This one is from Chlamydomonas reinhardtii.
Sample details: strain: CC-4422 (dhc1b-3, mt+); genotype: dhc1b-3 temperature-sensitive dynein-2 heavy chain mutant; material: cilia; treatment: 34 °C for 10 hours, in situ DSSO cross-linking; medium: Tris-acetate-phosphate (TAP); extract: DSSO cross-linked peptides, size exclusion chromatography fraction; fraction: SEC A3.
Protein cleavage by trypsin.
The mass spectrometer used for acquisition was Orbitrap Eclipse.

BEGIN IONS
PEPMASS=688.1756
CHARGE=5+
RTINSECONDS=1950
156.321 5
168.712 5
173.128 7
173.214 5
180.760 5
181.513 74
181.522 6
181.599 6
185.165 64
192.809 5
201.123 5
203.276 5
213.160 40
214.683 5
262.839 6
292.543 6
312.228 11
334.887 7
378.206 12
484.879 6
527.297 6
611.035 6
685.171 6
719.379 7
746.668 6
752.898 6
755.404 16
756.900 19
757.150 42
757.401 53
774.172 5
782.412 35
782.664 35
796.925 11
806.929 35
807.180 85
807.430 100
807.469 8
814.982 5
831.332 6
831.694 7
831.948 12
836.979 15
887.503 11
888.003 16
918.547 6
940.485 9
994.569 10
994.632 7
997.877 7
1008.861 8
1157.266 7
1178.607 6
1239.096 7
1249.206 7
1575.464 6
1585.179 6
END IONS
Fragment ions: 185.165 = a(2); 213.160 = b(2); 312.228 = b(3); 378.206 = y(9)++; 755.404 = y(9); 836.979 = y(19)++; 887.503 = y(20)++; 888.003 = y(20)++ iso1; 940.485 = y(12); 994.569 = y(22)++; 1008.861 = y(30)+++
Peptide call: LVVTPMTDRC(cam)YLTLTGALHLKLGGAPAGPAGTGK (confidence 90%)
Formula: C152H254N42O44S2 | Calculated mass: 3435.8371 Da | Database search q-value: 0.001 | Order taken from the database: L1-V2, P5-L12, T13-L14, G16-L22, G23-A25, P26-K34